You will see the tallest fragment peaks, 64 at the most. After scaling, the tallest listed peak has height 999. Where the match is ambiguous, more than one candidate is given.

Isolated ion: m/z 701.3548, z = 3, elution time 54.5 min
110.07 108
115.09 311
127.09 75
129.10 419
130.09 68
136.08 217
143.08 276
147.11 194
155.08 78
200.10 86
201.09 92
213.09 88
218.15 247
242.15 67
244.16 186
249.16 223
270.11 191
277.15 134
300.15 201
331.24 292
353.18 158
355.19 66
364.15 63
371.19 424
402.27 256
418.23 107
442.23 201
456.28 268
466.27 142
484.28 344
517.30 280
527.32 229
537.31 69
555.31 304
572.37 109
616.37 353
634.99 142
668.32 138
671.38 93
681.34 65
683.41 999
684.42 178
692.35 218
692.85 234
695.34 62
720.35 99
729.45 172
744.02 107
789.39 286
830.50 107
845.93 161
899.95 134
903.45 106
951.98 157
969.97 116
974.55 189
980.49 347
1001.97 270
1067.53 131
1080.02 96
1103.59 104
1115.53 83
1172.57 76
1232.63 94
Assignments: 147.11 [y1+ +K]; 244.16 [y2+ +P]; 418.23 [y4+ +SS]; 517.30 [y5+ +V]; 616.37 [y6+ +V]; 729.45 [y7+ +L]; 830.50 [y8+ +T]; 974.55 [y10+ +GS]; 1103.59 [y11+ +E]; 1232.63 [y12+ +E]; 789.39 [y15++ +GC(+57.02)K]; 845.93 [y16++ +L]; 903.45 [y17++ +D]; 951.98 [y18++ +P]; 634.99 [y18+++]; 980.49 [y19++ +G]; 143.08 [b2+ +AA]; 200.10 [b3+ +G]; 129.10 [y1-H2O+]; 130.09 [y1-NH3+]; 115.09 [a2+]; 695.34 [precursor-H2O+++]; 270.11 [int GPD]; 371.19 [int VSSP]
Leading candidate: AAGPDLGC(+57.02)KEEGSTLVVSSPK - 99%
Chemical formula: C88H148N24O33S; Calculated monoisotopic mass: 2101.0361 Da; Intensity explained: 41%; Bond coverage: 15 of 20; Stretches of unproven order: G7-K9, G12-S13

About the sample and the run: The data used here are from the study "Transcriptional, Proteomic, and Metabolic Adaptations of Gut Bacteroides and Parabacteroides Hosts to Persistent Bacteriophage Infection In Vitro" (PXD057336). Digestion protease: trypsin. Fragmentation: HCD; instrument: Orbitrap Exploris 480.